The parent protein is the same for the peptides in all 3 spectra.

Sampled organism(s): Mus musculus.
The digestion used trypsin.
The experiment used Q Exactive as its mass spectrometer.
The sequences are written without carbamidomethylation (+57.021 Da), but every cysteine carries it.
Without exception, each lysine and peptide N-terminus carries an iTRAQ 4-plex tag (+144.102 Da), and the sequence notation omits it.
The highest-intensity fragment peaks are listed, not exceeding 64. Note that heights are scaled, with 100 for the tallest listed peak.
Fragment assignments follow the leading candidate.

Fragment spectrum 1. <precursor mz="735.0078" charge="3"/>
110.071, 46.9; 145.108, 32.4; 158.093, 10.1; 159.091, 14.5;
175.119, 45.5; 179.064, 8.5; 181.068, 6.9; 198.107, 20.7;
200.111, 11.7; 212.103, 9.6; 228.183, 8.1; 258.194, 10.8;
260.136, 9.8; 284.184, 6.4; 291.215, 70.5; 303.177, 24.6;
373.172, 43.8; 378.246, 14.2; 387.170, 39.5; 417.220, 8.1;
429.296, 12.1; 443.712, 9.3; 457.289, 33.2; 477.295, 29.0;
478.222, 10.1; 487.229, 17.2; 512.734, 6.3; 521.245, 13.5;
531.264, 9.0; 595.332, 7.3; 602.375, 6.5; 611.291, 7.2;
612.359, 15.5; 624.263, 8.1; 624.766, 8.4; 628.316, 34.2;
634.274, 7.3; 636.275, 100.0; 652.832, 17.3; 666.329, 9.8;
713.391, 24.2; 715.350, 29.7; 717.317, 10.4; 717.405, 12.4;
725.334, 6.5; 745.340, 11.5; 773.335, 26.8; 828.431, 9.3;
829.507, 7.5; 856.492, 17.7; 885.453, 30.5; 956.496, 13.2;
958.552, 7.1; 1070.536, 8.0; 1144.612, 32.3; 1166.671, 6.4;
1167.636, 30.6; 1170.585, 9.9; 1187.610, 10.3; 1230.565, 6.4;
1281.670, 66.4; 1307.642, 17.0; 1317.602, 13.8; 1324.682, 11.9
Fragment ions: 175.119 is y1 | 417.220 is y4 | 531.264 is y5 | 628.316 is y6 | 715.350 is y7 | 828.431 is y8 | 885.453 is y9 | 956.496 is y10 | 1070.536 is y11 | 1230.565 is y12 | 1317.602 is y13 | 260.136 is b1 | 521.245 is b3 | 636.275 is b4 | 773.335 is b5 | 387.170 is b5²⁺ | 443.712 is b6²⁺ | 487.229 is b7²⁺ | 624.263 is b9²⁺ | 158.093 is y1-NH3 | 611.291 is y6-NH3 | 478.222 is b7-H2O²⁺ | 745.340 is a5 | 212.103 is internal-PN | 110.071 is immonium H | 145.108 is intact tag | 624.766 is b9²⁺ M+1
Suggested sequence: DFNDHLSCNAGLSPNAGNR
Estimated confidence: near certain

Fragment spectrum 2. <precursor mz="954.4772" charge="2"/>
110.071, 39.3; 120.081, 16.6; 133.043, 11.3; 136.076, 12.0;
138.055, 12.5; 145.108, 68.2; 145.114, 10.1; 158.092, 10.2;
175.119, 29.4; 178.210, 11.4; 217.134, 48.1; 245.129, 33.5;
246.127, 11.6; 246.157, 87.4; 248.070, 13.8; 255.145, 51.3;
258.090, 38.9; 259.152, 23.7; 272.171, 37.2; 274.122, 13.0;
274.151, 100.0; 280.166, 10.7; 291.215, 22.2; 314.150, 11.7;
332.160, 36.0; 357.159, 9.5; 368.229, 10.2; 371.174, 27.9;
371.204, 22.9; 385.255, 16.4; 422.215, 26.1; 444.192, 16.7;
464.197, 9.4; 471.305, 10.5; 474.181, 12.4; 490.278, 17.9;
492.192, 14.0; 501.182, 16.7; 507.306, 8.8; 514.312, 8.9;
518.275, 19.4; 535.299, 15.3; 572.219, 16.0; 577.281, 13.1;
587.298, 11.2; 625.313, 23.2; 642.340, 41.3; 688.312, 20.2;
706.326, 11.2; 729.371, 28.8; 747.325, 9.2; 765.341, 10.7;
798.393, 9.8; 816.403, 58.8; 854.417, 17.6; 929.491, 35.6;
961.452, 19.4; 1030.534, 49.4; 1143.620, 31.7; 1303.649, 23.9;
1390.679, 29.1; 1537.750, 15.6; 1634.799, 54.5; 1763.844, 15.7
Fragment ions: 175.119 is y1 | 272.171 is y2 | 385.255 is y3 | 642.340 is y5 | 729.371 is y6 | 816.403 is y7 | 929.491 is y8 | 1030.534 is y9 | 1143.620 is y10 | 1303.649 is y11 | 1390.679 is y12 | 1537.750 is y13 | 1634.799 is y14 | 274.151 is b1 | 371.204 is b2 | 518.275 is b3 | 765.341 is b5 | 158.092 is y1-NH3 | 255.145 is y2-NH3 | 368.229 is y3-NH3 | 625.313 is y5-NH3 | 798.393 is y7-H2O | 587.298 is b4-H2O | 747.325 is b5-H2O | 961.452 is b7-H2O | 246.157 is a1 | 490.278 is a3 | 217.134 is internal-PF-CO | 245.129 is internal-PF | 246.127 is internal-CL-CO | 248.070 is internal-SC | 258.090 is internal-PC | 274.122 is internal-CL | 314.150 is internal-PFS-H2O | 332.160 is internal-PFS | 371.174 is internal-PCL | 492.192 is internal-PFSC | 706.326 is internal-PFSCLT | 120.081 is immonium F | 133.043 is immonium C(cam) | 145.108 is intact tag
Suggested sequence: EPFSCLTISSPCLPR
Estimated confidence: near certain

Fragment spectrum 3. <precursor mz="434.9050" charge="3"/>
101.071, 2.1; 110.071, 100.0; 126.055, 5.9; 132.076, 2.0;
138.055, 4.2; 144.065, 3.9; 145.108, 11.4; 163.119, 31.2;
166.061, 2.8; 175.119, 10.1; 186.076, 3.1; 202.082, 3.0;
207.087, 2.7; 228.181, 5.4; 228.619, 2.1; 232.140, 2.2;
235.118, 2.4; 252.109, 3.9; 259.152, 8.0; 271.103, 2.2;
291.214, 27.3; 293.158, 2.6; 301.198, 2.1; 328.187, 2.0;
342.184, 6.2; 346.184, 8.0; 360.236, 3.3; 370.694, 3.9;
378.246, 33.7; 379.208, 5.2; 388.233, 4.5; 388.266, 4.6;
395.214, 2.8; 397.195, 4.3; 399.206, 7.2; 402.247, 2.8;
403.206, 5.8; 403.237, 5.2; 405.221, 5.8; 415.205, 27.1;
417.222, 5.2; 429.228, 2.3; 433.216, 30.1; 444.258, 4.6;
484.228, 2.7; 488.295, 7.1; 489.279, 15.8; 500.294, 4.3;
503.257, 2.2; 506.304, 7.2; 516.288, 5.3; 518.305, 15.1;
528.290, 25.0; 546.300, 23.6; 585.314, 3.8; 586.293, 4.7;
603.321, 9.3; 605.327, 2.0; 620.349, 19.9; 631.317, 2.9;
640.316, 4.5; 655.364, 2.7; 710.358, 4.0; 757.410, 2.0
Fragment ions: 291.214 is y1 | 378.246 is y2 | 506.304 is y3 | 620.349 is y4 | 757.410 is y5 | 379.208 is y5²⁺ | 259.152 is b1 | 346.184 is b2 | 433.216 is b3 | 546.300 is b4 | 342.184 is b5²⁺ | 399.206 is b6²⁺ | 360.236 is y2-H2O | 488.295 is y3-H2O | 489.279 is y3-NH3 | 603.321 is y4-NH3 | 370.694 is y5-NH3²⁺ | 415.205 is b3-H2O | 528.290 is b4-H2O | 405.221 is a3 | 518.305 is a4 | 429.228 is precursor-NH3³⁺ | 252.109 is internal-HN | 101.071 is immonium Q | 110.071 is immonium H | 145.108 is intact tag
Suggested sequence: NSSLHNQSK
Estimated confidence: near certain

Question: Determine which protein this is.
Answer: Sperm head and tail associated protein (Nsun4, C4P6S0).

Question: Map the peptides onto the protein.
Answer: DFNDHLSCNAGLSPNAGNR (55-73), EPFSCLTISSPCLPR (82-96), NSSLHNQSK (721-729).

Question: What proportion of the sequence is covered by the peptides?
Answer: 43 of 806 residues; coverage 5%.